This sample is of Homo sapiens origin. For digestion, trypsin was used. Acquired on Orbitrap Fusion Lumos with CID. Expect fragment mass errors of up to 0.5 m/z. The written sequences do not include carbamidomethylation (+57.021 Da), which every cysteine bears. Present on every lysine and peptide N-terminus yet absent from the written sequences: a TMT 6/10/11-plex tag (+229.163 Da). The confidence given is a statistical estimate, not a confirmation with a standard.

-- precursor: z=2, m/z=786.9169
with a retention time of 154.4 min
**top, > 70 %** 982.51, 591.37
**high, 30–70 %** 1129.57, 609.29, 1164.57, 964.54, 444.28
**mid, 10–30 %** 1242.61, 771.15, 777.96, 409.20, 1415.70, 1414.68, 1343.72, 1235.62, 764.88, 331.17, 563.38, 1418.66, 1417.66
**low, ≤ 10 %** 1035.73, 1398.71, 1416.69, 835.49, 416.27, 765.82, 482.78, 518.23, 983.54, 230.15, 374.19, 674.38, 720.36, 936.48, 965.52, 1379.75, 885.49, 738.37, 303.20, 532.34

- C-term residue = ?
  The residue is arginine (R).

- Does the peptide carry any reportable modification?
  None to report.

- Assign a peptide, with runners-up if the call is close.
  TLFPFEAEAYR - 0.99

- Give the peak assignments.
  a1 = 303.20, b1 = 331.17, y3 = 409.20, a2 = 416.27, b2 = 444.28, a3 = 563.38, b3 = 591.37, y5 = 609.29, y6-H2O = 720.36, y6 = 738.37, p-H2O 2+ = 777.96, b5 = 835.49, y7 = 885.49, a6 = 936.48, b6 = 964.54, y8 = 982.51, y8 isotope = 983.54, b7 = 1035.73, y9 = 1129.57, b8 = 1164.57, b9 = 1235.62, y10 = 1242.61, b10 = 1398.71

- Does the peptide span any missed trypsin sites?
  No site was missed.

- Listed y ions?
  y3, y5, y6, y7, y8, y9 and y10.

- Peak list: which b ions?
  b1, b2, b3, b5, b6, b7, b8, b9 and b10.